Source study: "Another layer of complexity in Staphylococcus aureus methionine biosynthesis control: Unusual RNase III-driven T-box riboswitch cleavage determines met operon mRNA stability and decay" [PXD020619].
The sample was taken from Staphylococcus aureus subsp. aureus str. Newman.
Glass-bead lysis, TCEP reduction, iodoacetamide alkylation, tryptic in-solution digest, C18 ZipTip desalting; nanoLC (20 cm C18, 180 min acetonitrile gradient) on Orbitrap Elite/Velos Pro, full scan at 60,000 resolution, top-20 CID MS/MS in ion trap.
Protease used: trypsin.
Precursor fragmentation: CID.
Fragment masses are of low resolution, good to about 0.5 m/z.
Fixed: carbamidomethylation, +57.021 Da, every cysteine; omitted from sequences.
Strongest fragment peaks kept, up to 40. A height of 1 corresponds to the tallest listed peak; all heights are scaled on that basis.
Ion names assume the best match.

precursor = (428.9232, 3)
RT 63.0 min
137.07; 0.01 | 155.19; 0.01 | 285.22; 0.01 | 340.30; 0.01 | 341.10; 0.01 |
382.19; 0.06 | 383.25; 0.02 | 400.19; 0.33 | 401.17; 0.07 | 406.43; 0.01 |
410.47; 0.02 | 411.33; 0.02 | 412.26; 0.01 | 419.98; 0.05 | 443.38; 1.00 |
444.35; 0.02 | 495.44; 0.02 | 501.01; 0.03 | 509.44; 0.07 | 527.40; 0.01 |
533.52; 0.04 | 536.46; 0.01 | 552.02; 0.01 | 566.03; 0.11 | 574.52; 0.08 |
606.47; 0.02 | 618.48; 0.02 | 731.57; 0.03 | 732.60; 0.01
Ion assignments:
509.44	y5
606.47	y6
443.38	y8++
574.52	y10++
400.19	b3
566.03	b10++
382.19	b3-H2O
383.25	b3-H2O iso1
401.17	b3 iso1
Shortlist:
#1 HFDLR(+10.01)PAGIIK(+8.01) (prob. 0.99)
Modifications: a heavy SILAC label on R5 and a heavy SILAC label on K11; Cleavages seen: 5 of 10; Source protein: S-adenosylmethionine synthase (metK, A6QHX0); Taxon: Staphylococcus aureus; Neutral mass: 1283.748 Da